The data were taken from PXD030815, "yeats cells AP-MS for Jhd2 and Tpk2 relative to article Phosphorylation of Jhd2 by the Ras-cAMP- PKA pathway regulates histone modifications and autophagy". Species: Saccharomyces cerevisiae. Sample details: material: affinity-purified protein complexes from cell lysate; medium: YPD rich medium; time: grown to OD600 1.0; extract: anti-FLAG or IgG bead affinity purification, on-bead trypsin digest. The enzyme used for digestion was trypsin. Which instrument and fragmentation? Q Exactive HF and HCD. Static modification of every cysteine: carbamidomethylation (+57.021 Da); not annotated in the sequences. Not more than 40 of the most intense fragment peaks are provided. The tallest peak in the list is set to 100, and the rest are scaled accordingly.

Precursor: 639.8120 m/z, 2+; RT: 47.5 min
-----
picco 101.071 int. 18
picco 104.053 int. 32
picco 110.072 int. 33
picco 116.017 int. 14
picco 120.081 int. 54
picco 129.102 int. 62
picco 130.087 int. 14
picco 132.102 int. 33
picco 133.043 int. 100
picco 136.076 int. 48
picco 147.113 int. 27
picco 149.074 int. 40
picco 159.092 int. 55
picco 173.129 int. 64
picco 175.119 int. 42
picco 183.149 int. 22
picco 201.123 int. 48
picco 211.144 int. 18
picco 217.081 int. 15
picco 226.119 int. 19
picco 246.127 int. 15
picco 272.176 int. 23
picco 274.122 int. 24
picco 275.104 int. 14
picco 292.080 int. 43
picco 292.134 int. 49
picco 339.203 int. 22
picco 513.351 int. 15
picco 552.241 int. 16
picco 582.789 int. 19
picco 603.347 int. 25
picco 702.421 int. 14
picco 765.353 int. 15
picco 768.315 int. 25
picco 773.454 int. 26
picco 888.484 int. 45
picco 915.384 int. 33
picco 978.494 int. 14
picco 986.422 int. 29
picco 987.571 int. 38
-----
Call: MCVDAVLSLDR
Match confidence: 99%
PTMs: only the fixed ones
Elemental formula: C52H91N15O18S2
Mass error: -1.1 ppm
Matched intensity: 26%
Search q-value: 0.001
From protein: T-complex protein 1 subunit eta (CCT7, P42943)
Protein positions: 181-191
Taxon: Saccharomyces cerevisiae
Residues whose order the peaks leave open: M1-C2, L7-D10
What each peak is: 104.053 -> Imm-M, 133.043 -> Imm-C(cam), 175.119 -> y1, 292.080 -> b2, 603.347 -> y5, 702.421 -> y6, 773.454 -> y7, 888.484 -> y8